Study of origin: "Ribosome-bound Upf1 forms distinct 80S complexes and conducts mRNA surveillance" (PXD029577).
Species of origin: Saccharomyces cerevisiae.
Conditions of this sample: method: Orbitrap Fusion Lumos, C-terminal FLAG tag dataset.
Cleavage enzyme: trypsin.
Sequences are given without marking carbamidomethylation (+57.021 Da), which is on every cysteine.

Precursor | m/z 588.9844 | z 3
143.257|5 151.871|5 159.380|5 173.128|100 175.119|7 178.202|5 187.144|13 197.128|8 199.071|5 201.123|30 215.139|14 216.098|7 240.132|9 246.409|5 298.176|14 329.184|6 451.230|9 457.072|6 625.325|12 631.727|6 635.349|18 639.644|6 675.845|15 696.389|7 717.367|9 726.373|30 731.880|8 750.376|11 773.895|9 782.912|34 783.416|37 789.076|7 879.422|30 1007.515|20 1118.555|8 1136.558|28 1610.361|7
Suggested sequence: SILTTLEKEDALFER
Certainty: high
Modified residues: none | Molecular formula: C78H129N19O27 | Calculated mass: 1763.9305 Da | Share of listed intensity explained: 78% | Bonds covered: 11 of 14 | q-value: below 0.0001 | Protein: Silent chromatin protein ESC1 (ESC1, Q03661) | Measured neutral mass: 1763.931 Da | Residues whose order the peaks leave open: S1-I2, A11-L12, F13-E14
Assigned peaks: 175.12 [y(1)]; 451.23 [y(3)]; 635.35 [y(5)]; 750.38 [y(6)]; 879.42 [y(7)]; 1007.52 [y(8)]; 1136.56 [y(9)]; 625.33 [y(10)++]; 675.85 [y(11)++]; 726.37 [y(12)++]; 782.91 [y(13)++]; 201.12 [b(2)]; 1118.56 [y(9)-H2O]; 717.37 [y(12)-H2O++]; 173.13 [a(2)]; 187.14 [int LT-CO]; 197.13 [int LT-H2O]; 215.14 [int LT]; 783.42 [y(13)++ M+1]